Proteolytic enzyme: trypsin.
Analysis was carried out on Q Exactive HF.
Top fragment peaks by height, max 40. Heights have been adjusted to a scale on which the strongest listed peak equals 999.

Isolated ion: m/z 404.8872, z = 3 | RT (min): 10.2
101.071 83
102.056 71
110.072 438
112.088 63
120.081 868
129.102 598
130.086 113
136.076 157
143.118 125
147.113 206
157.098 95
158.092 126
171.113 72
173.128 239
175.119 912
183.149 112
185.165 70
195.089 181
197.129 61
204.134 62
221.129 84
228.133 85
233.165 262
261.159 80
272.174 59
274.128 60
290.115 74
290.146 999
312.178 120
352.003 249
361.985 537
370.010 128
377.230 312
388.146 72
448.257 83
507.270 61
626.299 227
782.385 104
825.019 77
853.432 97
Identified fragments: [(101.071, "immonium Q"), (102.056, "immonium E"), (110.072, "immonium H"), (112.088, "immonium R-17"), (120.081, "immonium F"), (158.092, "y1-17"), (175.119, "y1"), (228.133, "int. VAG"), (233.165, "a2"), (261.159, "b2"), (312.178, "y2"), (626.299, "y5"), (782.385, "y7"), (853.432, "y8")]
Peptide candidates:
- FLVAGVGQEHR (prob. 99%)
Theoretical neutral mass: 1211.6411 Da
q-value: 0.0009
Neutral mass: 1211.640 Da